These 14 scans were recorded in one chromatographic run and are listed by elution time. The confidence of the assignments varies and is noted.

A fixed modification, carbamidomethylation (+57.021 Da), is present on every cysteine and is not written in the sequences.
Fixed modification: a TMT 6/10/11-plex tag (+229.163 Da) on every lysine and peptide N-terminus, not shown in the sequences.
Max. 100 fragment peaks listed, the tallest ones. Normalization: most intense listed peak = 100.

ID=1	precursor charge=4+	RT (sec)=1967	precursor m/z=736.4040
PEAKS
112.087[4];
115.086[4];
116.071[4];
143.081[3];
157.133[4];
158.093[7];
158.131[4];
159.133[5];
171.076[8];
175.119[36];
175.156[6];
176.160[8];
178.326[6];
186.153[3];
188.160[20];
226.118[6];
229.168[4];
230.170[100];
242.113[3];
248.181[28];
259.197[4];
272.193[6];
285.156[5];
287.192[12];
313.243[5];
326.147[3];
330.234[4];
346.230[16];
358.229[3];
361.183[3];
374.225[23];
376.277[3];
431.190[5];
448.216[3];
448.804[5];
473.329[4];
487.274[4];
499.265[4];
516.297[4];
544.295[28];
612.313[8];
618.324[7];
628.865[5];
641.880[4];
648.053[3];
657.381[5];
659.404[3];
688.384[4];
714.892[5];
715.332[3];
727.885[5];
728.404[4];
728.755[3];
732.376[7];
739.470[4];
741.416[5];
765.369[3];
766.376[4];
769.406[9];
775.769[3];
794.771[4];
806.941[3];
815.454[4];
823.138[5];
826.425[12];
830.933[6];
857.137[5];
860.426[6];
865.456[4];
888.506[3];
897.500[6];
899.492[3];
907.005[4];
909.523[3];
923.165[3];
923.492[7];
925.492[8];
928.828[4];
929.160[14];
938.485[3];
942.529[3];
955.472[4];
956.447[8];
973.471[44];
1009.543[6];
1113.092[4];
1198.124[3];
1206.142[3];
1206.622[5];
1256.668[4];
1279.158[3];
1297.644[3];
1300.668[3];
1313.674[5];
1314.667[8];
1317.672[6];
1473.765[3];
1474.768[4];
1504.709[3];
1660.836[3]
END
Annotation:
  175.119 y1
  361.183 y3
  448.216 y4
  618.324 y6
  860.426 y9
  973.471 y10
  1474.768 y13
  1660.836 y15
  830.933 y15^2
  857.137 y22^3
  287.192 b1
  374.225 b2
  487.274 b3
  544.295 b4
  769.406 b6
  826.425 b7
  925.492 b8
  641.880 b9^2
  806.941 b13^2
  657.381 b14^3
  775.769 b18^3
  794.771 b19^3
  923.492 b23^3
  158.093 y1-NH3
  431.190 y4-NH3
  715.332 y7-NH3
  955.472 y10-H2O
  956.447 y10-NH3
  259.197 a1
  346.230 a2
  516.297 a4
  741.416 a6
  897.500 a8
  143.081 internal-P[Oxidation]G-CO
  171.076 internal-P[Oxidation]G
  226.118 internal-PQ
  242.113 internal-P[Oxidation]GA
  285.156 internal-QGV
  739.470 internal-PQGVK
  112.087 Imm-R-NH3
  230.170 tag ion
Rank 1: GSP[Oxidation]GPQGVKGESGKP[Oxidation]GANGLSGER [high]
Mods: oxidation on P3 and oxidation on P15
Precursor mass error: +1.5 ppm
Source protein: Collagen alpha-1(III) chain (COL3A1, P02461)

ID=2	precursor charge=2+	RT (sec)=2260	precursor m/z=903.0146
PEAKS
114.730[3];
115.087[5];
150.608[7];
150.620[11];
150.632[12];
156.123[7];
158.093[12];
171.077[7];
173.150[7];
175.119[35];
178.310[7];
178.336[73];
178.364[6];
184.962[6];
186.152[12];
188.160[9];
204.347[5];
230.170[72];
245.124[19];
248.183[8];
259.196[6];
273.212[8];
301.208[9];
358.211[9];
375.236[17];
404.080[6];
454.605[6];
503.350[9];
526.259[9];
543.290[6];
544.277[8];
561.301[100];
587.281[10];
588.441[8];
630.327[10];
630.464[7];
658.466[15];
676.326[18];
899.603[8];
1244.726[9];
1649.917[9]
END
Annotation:
  175.119 y1
  375.236 y3
  561.301 y5
  676.326 y6
  301.208 b1
  658.466 b2
  899.603 b4
  1244.726 b7
  158.093 y1-NH3
  245.124 y2-NH3
  358.211 y3-NH3
  543.290 y5-H2O
  544.277 y5-NH3
  273.212 a1
  230.170 tag ion
Rank 1: AKLQTEN[Deamidated]GELSR [high]
Mods: deamidation on N7
Precursor mass error: +2.8 ppm
Source protein: Myosin-7 (MYH7, P12883)

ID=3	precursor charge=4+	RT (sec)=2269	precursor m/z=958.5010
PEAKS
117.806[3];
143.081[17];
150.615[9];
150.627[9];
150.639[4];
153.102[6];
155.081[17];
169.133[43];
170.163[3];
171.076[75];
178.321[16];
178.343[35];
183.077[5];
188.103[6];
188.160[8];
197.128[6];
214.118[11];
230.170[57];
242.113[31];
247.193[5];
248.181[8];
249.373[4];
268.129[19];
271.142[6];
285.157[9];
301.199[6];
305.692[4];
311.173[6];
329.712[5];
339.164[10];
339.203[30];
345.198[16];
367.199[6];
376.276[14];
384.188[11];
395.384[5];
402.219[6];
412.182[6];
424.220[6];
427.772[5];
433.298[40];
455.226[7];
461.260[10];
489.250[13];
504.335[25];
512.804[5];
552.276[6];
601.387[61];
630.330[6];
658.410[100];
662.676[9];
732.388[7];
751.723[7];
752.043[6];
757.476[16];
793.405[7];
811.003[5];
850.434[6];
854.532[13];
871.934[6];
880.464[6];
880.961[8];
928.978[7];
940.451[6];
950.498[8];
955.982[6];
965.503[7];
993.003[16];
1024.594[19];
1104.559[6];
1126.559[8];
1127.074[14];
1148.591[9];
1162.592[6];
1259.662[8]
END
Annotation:
  376.276 y1
  433.298 y2
  504.335 y3
  601.387 y4
  301.199 y4^2
  658.410 y5
  329.712 y5^2
  757.476 y6
  854.532 y7
  427.772 y7^2
  345.198 b1
  402.219 b2
  489.250 b3
  993.003 b17^2
  793.405 b22^3
  461.260 a3
  242.113 internal-GSP
  311.173 internal-GPVG
  230.170 tag ion
Rank 1: DGSPGGKGDRGEN[Deamidated]GSPGAPGAPGHPGPPGPVGPAGK [high]
Mods: deamidation on N13
Precursor mass error: +1.2 ppm
Source protein: Collagen alpha-1(III) chain (COL3A1, P02461)

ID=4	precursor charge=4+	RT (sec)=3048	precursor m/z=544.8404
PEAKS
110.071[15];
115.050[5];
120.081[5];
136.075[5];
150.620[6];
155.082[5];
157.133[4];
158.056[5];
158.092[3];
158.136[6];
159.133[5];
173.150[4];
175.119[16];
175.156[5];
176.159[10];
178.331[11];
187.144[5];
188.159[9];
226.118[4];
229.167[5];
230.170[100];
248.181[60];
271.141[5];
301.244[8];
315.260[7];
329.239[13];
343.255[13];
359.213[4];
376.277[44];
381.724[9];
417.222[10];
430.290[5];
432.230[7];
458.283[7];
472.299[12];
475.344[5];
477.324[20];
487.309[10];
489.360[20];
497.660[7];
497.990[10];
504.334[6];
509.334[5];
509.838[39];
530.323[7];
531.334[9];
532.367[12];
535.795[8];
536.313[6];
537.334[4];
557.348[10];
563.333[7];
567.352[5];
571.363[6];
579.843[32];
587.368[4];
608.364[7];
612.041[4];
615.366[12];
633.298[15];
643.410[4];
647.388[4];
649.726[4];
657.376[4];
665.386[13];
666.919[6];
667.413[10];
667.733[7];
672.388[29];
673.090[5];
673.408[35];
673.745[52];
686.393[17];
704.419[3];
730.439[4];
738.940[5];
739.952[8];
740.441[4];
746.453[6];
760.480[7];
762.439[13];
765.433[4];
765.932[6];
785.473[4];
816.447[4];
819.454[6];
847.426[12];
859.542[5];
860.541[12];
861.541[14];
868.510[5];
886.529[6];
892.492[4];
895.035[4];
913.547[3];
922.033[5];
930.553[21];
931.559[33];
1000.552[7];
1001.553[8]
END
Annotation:
  376.277 y1
  489.360 y2
  509.838 y5^2
  567.352 y6^2
  497.660 y7^3
  612.041 y10^3
  343.255 b1
  472.299 b2
  571.363 b3
  686.393 b4
  579.843 b6^2
  563.333 b9^3
  315.260 a1
  230.170 tag ion
  497.990 y7^3 iso1
Rank 1: IEVDKN[Deamidated]GKDLK [very high]
Mods: deamidation on N6
Precursor mass error: +1.8 ppm
Source protein: Versican core protein (VCAN, P13611)

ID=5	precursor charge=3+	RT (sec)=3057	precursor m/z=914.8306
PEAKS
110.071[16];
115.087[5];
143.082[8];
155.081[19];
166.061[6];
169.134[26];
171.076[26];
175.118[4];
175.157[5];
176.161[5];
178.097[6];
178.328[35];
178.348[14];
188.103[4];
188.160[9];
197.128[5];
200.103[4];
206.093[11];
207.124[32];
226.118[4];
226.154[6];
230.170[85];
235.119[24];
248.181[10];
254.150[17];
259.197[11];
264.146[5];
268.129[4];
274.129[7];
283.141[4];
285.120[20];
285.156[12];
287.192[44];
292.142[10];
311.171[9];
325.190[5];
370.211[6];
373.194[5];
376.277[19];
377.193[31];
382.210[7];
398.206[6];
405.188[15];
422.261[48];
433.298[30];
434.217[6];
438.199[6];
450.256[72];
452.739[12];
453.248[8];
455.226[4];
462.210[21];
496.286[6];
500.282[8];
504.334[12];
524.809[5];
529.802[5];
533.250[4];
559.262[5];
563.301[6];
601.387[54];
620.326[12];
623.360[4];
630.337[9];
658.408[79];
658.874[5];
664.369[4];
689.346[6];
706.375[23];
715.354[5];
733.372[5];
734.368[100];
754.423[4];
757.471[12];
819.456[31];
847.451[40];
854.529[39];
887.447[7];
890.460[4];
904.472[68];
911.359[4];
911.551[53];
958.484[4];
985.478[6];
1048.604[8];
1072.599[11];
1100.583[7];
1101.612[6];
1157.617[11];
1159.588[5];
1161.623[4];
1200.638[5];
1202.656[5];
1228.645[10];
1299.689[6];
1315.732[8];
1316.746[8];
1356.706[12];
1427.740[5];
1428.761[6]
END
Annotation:
  376.277 y1
  433.298 y2
  504.334 y3
  601.387 y4
  658.408 y5
  757.471 y6
  854.529 y7
  911.551 y8
  1048.604 y9
  524.809 y9^2
  1315.732 y12
  287.192 b1
  450.256 b2
  563.301 b3
  620.326 b4
  734.368 b5
  847.451 b6
  904.472 b7
  1100.583 b9
  1157.617 b10
  1228.645 b11
  1299.689 b12
  1356.706 b13
  1427.740 b14
  887.447 b7-NH3
  259.197 a1
  422.261 a2
  706.375 a5
  819.456 a6
  1072.599 a9
  115.087 internal-AA-CO
  143.082 internal-AA
  155.081 internal-GP
  169.134 internal-PV-CO
  171.076 internal-P[Oxidation]G
  197.128 internal-PV
  200.103 internal-GAA
  207.124 internal-PH-CO
  226.118 internal-GPA
  235.119 internal-PH
  254.150 internal-GPV
  268.129 internal-P[Oxidation]GP
  283.141 internal-GPAG
  285.120 internal-P[Oxidation]GN
  285.156 internal-GNI
  292.142 internal-GPH
  311.171 internal-GPVG
  382.210 internal-NIGP
  398.206 internal-P[Oxidation]GNI
  405.188 internal-P[Oxidation]GPH
  453.248 internal-PVGAAG
  455.226 internal-P[Oxidation]GNIG
  462.210 internal-P[Oxidation]GPHG
  559.262 internal-P[Oxidation]GPHGP
  110.071 Imm-H
  230.170 tag ion
  1316.746 y12 iso1
Rank 1: GYP[Oxidation]GNIGPVGAAGAP[Oxidation]GPHGPVGPAGK [moderate]

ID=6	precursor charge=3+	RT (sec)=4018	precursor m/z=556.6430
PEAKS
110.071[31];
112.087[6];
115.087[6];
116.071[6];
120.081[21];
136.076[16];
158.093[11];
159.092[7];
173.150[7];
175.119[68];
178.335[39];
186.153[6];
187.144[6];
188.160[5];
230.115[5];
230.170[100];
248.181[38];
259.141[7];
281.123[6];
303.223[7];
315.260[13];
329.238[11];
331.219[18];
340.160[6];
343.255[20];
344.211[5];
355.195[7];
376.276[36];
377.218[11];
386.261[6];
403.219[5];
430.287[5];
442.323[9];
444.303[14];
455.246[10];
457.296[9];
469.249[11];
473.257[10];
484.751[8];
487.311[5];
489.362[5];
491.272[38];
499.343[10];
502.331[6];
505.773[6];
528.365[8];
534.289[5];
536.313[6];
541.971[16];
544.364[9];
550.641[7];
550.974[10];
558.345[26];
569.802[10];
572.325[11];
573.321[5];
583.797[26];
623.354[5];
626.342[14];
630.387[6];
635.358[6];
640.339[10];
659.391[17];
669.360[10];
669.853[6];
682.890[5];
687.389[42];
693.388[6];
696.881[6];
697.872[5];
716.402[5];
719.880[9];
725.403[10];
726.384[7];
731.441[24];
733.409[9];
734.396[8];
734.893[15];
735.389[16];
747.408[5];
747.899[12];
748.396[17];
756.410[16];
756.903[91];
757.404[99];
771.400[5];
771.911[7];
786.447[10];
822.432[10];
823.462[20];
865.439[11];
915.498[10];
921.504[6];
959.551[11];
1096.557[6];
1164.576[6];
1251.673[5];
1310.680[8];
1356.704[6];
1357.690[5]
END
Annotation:
  175.119 y1
  502.331 y4
  731.441 y6
  491.272 y8^2
  669.360 y11^2
  331.219 b1
  444.303 b2
  558.345 b3
  687.389 b4
  158.093 y1-NH3
  259.141 y2-NH3
  865.439 y7-NH3
  303.223 a1
  659.391 a4
  550.641 prec-H2O^3
  550.974 prec-NH3^3
  112.087 Imm-R-NH3
  230.170 tag ion
Rank 1: TINEVETQILTR plus a sodium ion in place of a proton (+21.982 Da), site not determined [high]
Source protein: Alpha-actinin-2 (ACTN2, P35609)

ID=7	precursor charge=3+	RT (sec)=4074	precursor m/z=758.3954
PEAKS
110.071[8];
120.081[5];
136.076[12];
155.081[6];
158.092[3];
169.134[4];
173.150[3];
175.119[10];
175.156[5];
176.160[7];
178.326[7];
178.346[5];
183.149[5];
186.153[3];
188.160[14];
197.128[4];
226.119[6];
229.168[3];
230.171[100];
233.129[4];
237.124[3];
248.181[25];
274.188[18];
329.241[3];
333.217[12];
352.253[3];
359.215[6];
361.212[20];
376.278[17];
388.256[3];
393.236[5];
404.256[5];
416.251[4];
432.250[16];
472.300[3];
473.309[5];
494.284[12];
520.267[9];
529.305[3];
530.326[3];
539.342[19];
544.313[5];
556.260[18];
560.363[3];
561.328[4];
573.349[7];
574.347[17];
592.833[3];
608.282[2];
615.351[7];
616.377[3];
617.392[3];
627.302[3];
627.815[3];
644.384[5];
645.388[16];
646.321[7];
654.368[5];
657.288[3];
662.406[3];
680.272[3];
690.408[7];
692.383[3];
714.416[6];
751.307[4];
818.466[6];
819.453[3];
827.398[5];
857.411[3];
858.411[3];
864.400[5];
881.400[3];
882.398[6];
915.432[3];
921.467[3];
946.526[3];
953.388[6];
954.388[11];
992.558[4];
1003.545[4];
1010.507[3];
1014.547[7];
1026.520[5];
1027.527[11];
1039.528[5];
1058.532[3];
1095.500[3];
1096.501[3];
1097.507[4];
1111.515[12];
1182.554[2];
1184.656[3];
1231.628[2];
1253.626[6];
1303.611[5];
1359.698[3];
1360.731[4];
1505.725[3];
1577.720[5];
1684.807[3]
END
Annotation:
  376.278 y1
  539.342 y2
  654.368 y3
  992.558 y7
  921.467 y15^2
  361.212 b1
  432.250 b2
  529.305 b3
  1111.515 b8
  1182.554 b9
  333.217 a1
  404.256 a2
  136.076 Imm-Y
  230.171 tag ion
Rank 1: MAPYQGPDAVPGALDYK with a sodium ion in place of a proton (+21.982 Da); the site is not settled [high]
Source protein: Alpha-actinin-4 (ACTN4, O43707)

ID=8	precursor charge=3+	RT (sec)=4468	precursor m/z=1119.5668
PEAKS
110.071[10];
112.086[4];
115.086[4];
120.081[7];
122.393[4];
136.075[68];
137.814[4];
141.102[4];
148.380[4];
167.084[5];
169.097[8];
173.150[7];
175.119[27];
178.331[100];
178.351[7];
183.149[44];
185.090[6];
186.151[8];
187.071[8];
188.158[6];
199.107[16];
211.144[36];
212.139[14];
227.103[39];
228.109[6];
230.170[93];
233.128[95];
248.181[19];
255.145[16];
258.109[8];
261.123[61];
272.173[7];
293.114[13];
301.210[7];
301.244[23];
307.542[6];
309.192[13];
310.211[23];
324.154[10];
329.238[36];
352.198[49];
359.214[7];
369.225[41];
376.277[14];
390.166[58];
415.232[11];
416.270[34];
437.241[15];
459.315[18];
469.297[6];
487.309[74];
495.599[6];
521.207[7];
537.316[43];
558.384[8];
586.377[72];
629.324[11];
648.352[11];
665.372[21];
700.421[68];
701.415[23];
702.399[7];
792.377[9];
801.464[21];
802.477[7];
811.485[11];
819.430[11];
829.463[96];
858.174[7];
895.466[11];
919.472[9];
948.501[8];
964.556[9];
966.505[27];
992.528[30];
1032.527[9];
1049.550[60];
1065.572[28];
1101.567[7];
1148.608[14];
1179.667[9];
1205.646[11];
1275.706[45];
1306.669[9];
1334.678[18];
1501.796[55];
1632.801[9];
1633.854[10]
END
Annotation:
  175.119 y1
  272.173 y2
  369.225 y3
  537.316 y5
  665.372 y6
  895.466 y8
  966.505 y9
  1065.572 y10
  1275.706 y12
  1501.796 y14
  329.238 b1
  416.270 b2
  487.309 b3
  586.377 b4
  700.421 b5
  829.463 b6
  992.528 b7
  1049.550 b8
  1148.608 b9
  1205.646 b10
  1334.678 b11
  255.145 y2-NH3
  352.198 y3-NH3
  648.352 y6-NH3
  948.501 y9-H2O
  469.297 b3-H2O
  1032.527 b8-NH3
  301.244 a1
  459.315 a3
  558.384 a4
  801.464 a6
  141.102 internal-PA-CO
  169.097 internal-PA
  183.149 internal-PI-CO
  187.071 internal-GE
  199.107 internal-EP-CO
  211.144 internal-PI
  227.103 internal-EP
  233.128 internal-PY-CO
  258.109 internal-EQ
  261.123 internal-PY
  293.114 internal-EY
  310.211 internal-PIV
  324.154 internal-PEP
  390.166 internal-EPY
  437.241 internal-PEPI
  521.207 internal-PYEM
  112.086 Imm-R-NH3
  136.075 Imm-Y
  230.170 tag ion
Rank 1: VSAVNEYGVGEPYEMPEPIVATEQPAPPR at M+1 [very high]
Mods: only the fixed ones
Source protein: Titin (TTN, Q8WZ42)

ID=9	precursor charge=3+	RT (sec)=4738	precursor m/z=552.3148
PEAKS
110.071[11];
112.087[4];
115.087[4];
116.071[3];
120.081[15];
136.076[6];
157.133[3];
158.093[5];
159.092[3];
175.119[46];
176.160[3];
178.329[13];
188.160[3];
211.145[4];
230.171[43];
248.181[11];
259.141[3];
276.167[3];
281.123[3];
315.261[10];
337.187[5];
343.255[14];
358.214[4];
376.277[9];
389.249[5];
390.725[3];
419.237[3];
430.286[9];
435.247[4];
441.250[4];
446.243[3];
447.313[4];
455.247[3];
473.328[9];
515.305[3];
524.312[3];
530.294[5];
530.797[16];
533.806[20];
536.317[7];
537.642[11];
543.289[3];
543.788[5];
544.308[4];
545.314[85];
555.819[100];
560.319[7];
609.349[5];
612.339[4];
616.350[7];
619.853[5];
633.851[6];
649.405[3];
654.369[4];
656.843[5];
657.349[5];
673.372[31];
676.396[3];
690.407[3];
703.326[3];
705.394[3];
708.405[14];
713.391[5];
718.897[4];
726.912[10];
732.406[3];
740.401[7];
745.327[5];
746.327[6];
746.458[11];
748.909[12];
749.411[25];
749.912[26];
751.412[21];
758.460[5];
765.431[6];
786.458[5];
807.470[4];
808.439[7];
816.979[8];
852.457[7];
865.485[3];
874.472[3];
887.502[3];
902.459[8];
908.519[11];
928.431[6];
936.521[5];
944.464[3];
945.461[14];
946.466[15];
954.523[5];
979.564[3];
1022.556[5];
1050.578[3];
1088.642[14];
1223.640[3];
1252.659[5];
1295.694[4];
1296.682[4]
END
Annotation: none made
Rank 1: no peptide assigned

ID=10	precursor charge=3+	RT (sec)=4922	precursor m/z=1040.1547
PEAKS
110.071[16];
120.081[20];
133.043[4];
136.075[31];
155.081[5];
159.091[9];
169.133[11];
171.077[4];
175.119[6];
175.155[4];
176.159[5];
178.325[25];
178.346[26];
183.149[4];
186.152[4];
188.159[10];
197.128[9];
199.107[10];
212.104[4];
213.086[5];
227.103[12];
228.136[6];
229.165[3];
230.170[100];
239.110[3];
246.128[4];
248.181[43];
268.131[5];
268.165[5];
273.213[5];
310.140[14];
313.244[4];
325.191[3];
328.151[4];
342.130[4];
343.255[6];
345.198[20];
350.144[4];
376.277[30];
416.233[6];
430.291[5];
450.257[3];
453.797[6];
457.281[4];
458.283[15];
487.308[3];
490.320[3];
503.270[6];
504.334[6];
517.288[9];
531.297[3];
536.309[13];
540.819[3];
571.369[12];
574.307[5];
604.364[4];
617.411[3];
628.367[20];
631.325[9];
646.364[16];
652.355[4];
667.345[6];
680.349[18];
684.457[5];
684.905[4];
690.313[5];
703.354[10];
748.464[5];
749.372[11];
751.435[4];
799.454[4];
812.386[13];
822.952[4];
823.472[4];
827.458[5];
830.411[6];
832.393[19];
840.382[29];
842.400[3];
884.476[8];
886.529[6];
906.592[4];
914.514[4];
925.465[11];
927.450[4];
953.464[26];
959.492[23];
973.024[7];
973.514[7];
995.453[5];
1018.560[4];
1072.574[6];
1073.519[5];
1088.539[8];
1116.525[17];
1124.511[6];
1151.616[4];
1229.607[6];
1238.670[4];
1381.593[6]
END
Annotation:
  376.277 y1
  536.309 y2
  667.345 y3
  830.411 y4
  416.233 b2
  517.288 b3
  680.349 b4
  840.382 b5
  953.464 b6
  1116.525 b7
  1229.607 b8
  652.355 a4
  812.386 a5
  925.465 a6
  1088.539 a7
  310.140 internal-PET-H2O
  328.151 internal-PET
  342.130 internal-PED
  120.081 Imm-F
  133.043 Imm-C(cam)
  136.075 Imm-Y
  230.170 tag ion
Rank 1: GETYCLYLPETFPEDGGEYMCK at M+1 [very high]
Mods: only the fixed ones
Source protein: Nexilin (NEXN, Q0ZGT2)

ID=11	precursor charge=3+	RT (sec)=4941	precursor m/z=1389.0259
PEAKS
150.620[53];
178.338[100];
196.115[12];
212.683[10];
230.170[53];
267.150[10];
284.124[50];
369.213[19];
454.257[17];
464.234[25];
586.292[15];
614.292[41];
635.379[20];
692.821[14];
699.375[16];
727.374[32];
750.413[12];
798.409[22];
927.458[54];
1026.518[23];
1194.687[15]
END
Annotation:
  635.379 y3
  750.413 y4
  1194.687 y6
  454.257 b2
  614.292 b3
  727.374 b4
  798.409 b5
  927.458 b6
  464.234 b6^2
  1026.518 b7
  692.821 b10^2
  586.292 a3
  699.375 a4
  284.124 internal-PAD
  369.213 internal-PSLA
  230.170 tag ion
Rank 1: SHCIAEVENDEMPADLPSLAADFVESKDVCK at M+1 [high]
Mods: only the fixed ones
Source protein: Albumin (ALB, P02768)

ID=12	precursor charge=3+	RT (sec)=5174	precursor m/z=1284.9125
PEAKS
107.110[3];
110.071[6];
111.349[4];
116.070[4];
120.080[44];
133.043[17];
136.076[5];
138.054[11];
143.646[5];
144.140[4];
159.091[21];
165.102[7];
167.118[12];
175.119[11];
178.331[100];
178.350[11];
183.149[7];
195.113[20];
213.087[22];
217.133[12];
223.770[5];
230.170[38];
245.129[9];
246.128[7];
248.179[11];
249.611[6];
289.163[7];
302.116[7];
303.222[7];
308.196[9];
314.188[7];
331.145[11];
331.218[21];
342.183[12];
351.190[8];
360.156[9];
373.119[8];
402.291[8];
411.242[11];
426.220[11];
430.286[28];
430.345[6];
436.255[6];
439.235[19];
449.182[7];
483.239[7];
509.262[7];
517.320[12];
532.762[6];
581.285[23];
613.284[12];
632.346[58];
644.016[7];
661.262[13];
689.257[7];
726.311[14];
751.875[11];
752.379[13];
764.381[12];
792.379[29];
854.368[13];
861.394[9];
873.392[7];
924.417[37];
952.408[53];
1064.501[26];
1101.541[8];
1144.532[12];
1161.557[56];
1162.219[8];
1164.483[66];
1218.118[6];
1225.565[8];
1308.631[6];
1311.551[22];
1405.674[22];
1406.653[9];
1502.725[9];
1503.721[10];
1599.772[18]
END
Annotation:
  175.119 y1
  289.163 y3
  426.220 y4
  1225.565 y11
  613.284 y11^2
  331.218 b1
  430.286 b2
  517.320 b3
  632.346 b4
  792.379 b5
  952.408 b6
  1164.483 b8
  1311.551 b9
  509.262 y5-CH4SO
  726.311 y7-CH4SO
  854.368 y8-CH4SO
  1064.501 y10-CH4SO
  1161.557 y11-CH4SO
  581.285 y11-CH4SO^2
  1308.631 y12-CH4SO
  1405.674 y13-CH4SO
  1502.725 y14-CH4SO
  303.222 a1
  402.291 a2
  764.381 a5
  924.417 a6
  308.196 internal-PPI
  331.145 internal-CLG
  342.183 internal-PPF
  360.156 internal-PDF
  373.119 internal-CPD
  436.255 internal-PPIQ
  439.235 internal-PPPF
  449.182 internal-DFW
  661.262 internal-PDFWD
  110.071 Imm-H
  120.080 Imm-F
  133.043 Imm-C(cam)
  159.091 Imm-W
  230.170 tag ion
  1503.721 y14-CH4SO iso1
Rank 1: TVSDCCPDFWDFCLGVPPPFPPIQGCM[Oxidation]HGGR at M+1 [low]; TVSDCCPDFWDFCLGVPPPFP[Oxidation]PIQGCMHGGR at M+1 [very low]; TVSDCCPDFWDFCLGVPPPFPP[Oxidation]IQGCMHGGR at M+1 [very low]
Localization is not certain.
Source protein: Tubulointerstitial nephritis antigen-like (TINAGL1, Q9GZM7)

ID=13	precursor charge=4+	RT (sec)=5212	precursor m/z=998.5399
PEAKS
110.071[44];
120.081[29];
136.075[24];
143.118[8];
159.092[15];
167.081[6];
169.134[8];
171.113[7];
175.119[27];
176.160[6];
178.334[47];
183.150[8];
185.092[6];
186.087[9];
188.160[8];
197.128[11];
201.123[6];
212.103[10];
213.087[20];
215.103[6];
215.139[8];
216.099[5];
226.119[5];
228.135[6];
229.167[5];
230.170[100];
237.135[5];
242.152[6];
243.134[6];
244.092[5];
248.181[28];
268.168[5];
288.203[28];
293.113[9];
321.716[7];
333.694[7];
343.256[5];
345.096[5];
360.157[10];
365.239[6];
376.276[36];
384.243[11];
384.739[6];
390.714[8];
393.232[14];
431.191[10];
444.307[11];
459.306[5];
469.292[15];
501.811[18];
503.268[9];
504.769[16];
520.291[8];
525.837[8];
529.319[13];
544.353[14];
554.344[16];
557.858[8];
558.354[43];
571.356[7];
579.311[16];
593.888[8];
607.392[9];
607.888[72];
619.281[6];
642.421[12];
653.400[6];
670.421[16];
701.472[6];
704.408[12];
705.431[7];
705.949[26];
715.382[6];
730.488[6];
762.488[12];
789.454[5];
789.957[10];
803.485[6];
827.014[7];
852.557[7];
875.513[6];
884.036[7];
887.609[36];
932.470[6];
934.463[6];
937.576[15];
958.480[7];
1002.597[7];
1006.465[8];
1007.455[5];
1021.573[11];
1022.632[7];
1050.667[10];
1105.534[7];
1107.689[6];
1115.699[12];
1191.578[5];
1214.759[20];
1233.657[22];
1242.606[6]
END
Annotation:
  175.119 y1
  520.291 y4
  704.408 y6
  803.485 y7
  1021.573 y9
  1233.657 y11
  571.356 b4
  670.421 b5
  384.243 b6^2
  937.576 b8
  469.292 b8^2
  1050.667 b9
  525.837 b9^2
  1107.689 b10
  554.344 b10^2
  789.454 b15^2
  503.268 y4-NH3
  393.232 y7-H2O^2
  242.152 b3-NH3^2
  653.400 b5-NH3
  120.081 Imm-F
  230.170 tag ion
  789.957 b15^2 iso1
Rank 1: RGGAVPIGIGIGNADITEM[Oxidation]QTISFIPDFAVAIPTFR at M+1 [high]
Mods: oxidation on M19
Source protein: Collagen alpha-3(VI) chain (COL6A3, P12111)

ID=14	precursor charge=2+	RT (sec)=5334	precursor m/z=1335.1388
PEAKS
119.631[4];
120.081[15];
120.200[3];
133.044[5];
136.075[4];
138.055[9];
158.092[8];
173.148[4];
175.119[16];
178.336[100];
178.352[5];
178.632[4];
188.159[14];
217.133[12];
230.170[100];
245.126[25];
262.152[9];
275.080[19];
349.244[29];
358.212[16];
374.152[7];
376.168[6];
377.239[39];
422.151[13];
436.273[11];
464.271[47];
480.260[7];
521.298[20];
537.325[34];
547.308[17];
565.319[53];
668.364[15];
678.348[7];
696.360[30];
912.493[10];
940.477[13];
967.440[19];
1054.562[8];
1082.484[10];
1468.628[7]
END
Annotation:
  175.119 y1
  262.152 y2
  480.260 y4
  967.440 y8
  1468.628 y12
  377.239 b1
  464.271 b2
  565.319 b3
  696.360 b4
  940.477 b6
  158.092 y1-NH3
  245.126 y2-NH3
  547.308 b3-H2O
  678.348 b4-H2O
  349.244 a1
  436.273 a2
  537.325 a3
  668.364 a4
  275.080 internal-CN
  358.212 internal-PFL
  374.152 internal-NVC
  376.168 internal-MPF
  422.151 internal-FCN
  120.081 Imm-F
  133.044 Imm-C(cam)
  230.170 tag ion
Rank 1: FSTMPFLFCNINNVCNFASR at M+1 [high]
Mods: only the fixed ones
Source protein: Collagen alpha-1(IV) chain (COL4A1, P02462)

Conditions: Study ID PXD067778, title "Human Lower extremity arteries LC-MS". Organism: Homo sapiens. Protease used: trypsin. Data were collected with HCD fragmentation on TripleTOF 5600.